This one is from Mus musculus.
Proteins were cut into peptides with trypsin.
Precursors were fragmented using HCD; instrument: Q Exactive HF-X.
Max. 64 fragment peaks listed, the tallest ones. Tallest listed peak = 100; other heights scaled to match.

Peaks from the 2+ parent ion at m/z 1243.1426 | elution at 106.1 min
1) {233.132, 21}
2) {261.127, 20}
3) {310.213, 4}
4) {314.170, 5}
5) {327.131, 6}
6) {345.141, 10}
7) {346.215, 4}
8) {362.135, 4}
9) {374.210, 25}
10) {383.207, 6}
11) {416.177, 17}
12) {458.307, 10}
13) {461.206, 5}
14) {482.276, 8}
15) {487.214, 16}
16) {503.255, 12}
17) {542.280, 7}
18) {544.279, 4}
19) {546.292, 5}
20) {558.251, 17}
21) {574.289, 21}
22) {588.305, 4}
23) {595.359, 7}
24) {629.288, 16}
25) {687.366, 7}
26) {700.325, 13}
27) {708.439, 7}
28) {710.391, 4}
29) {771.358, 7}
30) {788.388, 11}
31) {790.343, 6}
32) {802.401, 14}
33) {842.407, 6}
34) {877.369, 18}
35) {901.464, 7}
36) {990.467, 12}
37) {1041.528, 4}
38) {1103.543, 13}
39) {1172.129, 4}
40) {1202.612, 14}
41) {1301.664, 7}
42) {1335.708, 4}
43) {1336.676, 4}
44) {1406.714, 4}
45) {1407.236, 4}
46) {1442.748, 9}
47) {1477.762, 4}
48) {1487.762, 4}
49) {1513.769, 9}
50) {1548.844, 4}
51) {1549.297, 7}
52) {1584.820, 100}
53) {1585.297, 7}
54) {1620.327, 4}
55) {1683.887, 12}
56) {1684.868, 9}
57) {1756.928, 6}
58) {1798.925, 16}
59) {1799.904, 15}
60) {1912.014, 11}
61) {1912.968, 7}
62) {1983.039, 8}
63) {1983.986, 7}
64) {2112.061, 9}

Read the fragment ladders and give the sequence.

Precursor m/z = 1243.1426, charge = 2+, neutral mass = 2484.271 Da.

y series, read from the C-terminus, starting from water plus a proton (19.018):
y ion 544.279: +525.261 = residues not identified by this step
y ion 790.343: +246.064 = possibly D + M
y ion 877.369: +87.026 = S
y ion 990.467: +113.098 = L/I
y ion 1103.543: +113.076 = L/I
y ion 1202.612: +99.069 = V
y ion 1301.664: +99.052 = V
y ion 1487.762: +186.098 = W
y ion 1584.820: +97.058 = P
y ion 1683.887: +99.067 = V
y ion 1798.925: +115.038 = D
y ion 1912.014: +113.089 = L/I
y ion 1983.039: +71.025 = A
Gap between the last y ion and the whole peptide (MH+): 502.24 = residues not identified by this step

b ladder, starting at 1.007 for a proton, read from the N-terminus:
b2 261.127: +260.120 = possibly L/I + M(+15.99), or P + Y
b3 374.210: +113.083 = L/I
b4 503.255: +129.045 = E
b5 574.289: +71.034 = A
b6 687.366: +113.077 = L/I
b7 802.401: +115.035 = D
b8 901.464: +99.063 = V

Combined: <260.120>LEALDVPWVVLLS<246.064><525.261>. These steps give only the mass of each gap. I and L are not distinguished.

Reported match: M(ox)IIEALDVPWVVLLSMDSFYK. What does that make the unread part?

- M(ox)I: calculated 260.119, observed 260.120
- MD: calculated 246.067, observed 246.064
- SFYK: calculated 525.259, observed 525.261
Calculated mass 2484.268 Da; observed 2484.271 Da.

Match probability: 0.99
Assigned peaks: 1584.82 is y13; 374.21 is b3; 233.13 is a2; 574.29 is b5; 261.13 is b2; 877.37 is y7; 1798.93 is y15; 1202.61 is y10; 802.40 is b7; 1103.54 is y9; 503.26 is b4; 1683.89 is y14; 990.47 is y8; 1912.01 is y16; 2112.06 is y18; 1983.04 is y17; 482.28 is int. VPWV; 901.46 is b8; 1301.66 is y11; 687.37 is b6; 708.44 is int. PWVVLL; 595.36 is int. PWVVL; 790.34 is y6; 383.21 is int. VPW; 546.29 is a5; 314.17 is int. IEA; 310.21 is b3-CH4SO; 1487.76 is y12; 544.28 is y4; 346.22 is a3